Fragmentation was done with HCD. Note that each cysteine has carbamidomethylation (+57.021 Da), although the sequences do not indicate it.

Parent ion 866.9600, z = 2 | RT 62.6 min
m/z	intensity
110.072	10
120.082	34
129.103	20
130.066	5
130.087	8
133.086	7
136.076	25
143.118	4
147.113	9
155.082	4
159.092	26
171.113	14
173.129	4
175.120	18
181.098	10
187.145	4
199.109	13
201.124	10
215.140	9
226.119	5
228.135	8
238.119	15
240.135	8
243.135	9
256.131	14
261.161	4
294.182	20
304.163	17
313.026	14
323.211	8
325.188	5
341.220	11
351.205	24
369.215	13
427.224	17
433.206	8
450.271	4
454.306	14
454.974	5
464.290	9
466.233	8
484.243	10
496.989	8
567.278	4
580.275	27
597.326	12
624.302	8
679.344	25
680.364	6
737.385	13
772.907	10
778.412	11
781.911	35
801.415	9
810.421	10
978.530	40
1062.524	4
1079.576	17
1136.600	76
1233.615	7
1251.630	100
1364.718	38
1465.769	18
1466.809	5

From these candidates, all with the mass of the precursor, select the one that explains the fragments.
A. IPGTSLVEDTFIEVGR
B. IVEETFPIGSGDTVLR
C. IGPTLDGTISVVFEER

Choice C (IGPTLDGTISVVFEER). Looking at matched b and y ions, we get 5 for A, 2 for B and 17 for C.

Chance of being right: 0.99
Peak assignments: 120.08 (immonium F) | 143.12 (a2) | 155.08 (GP internal) | 171.11 (b2) | 173.13 (IS-CO internal) | 175.12 (y1) | 181.10 (PT-H2O internal) | 187.15 (TL-CO internal) | 199.11 (PT internal) | 201.12 (IS internal) | 215.14 (TL internal) | 238.12 (GPT-H2O internal) | 256.13 (GPT internal) | 304.16 (y2) | 341.22 (a4) | 351.21 (b4-H2O) | 369.22 (b4) | 427.22 (PTLD internal) | 433.21 (y3) | 464.29 (b5-H2O) | 484.24 (PTLDG internal) | 580.28 (y4) | 597.33 (b6) | 679.34 (y5) | 737.39 (b8-H2O) | 772.91 (y14-H2O(2+)) | 778.41 (y6) | 781.91 (y14(2+)) | 801.42 (y15-H2O(2+)) | 810.42 (y15(2+)) | 978.53 (y8) | 1079.58 (y9) | 1136.60 (y10) | 1233.62 (y11-H2O) | 1251.63 (y11) | 1364.72 (y12) | 1465.77 (y13)